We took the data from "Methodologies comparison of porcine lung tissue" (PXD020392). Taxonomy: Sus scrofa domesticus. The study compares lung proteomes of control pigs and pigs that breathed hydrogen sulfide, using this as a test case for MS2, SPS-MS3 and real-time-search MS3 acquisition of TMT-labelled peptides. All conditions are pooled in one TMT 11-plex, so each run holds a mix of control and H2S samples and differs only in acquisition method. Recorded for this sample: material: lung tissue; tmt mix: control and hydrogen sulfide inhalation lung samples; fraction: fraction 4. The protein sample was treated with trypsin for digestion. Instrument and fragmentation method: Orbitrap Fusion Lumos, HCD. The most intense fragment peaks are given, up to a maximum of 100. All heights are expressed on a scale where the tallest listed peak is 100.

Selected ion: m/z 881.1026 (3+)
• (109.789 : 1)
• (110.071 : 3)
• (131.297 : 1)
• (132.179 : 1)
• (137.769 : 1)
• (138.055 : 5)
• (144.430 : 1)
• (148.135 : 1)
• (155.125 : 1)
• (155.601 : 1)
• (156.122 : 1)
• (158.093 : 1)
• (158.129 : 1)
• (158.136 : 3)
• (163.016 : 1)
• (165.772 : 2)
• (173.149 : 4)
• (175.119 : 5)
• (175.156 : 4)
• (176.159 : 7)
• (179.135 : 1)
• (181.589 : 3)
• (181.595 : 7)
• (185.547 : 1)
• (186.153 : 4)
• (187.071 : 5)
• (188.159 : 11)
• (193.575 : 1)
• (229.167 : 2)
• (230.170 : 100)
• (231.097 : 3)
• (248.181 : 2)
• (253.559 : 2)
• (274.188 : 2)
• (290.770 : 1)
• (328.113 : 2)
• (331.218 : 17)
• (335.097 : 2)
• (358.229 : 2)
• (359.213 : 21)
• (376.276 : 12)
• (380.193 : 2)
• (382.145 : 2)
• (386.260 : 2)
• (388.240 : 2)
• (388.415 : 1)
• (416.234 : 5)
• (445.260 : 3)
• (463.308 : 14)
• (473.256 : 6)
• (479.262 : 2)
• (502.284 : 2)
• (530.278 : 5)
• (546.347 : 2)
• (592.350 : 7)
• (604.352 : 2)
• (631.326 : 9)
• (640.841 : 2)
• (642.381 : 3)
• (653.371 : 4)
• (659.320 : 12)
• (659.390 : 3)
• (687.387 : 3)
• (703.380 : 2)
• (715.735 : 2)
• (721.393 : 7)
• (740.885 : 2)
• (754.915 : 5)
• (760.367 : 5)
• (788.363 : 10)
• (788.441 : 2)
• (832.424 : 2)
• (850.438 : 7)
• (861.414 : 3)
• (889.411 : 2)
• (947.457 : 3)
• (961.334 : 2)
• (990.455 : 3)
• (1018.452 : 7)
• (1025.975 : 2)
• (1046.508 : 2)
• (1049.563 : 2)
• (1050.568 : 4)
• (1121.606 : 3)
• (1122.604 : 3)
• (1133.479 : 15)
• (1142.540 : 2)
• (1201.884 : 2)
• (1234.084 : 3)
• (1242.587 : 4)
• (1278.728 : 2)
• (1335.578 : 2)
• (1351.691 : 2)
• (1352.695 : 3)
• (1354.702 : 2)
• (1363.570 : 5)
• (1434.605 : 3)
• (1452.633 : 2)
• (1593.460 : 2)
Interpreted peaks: 230.17 cleaved tag; 331.22 a1; 359.21 b1; 376.28 y1; 388.24 a2; 416.23 b2; 445.26 a3; 463.31 y2; 473.26 b3; 502.28 a4; 530.28 b4; 592.35 y3; 604.35 y6²⁺; 631.33 a5; 659.32 b5; 659.39 int TEAK(+229.16); 687.39 int EAK(+229.16)E; 703.38 y4-H2O; 721.39 y4; 754.92 y9²⁺; 760.37 a6; 788.36 b6; 832.42 y5-H2O; 850.44 y5; 861.41 a7; 889.41 b7; 990.46 a8; 1018.45 b8; 1133.48 b9; 1278.73 y7; 1335.58 a11; 1363.57 b11; 1434.61 b12
Matches: {"(+229.16)-EGGGEETEDTEAK(+229.16)EEESK(+229.16)": "99%"}
Modified residues: a TMT 6/10/11-plex tag on the N-terminus, a TMT 6/10/11-plex tag on K13 and a TMT 6/10/11-plex tag on K18
Calculated mass: 2640.2859 Da
Precursor error: +0.0 ppm
Bond coverage: 16 of 17
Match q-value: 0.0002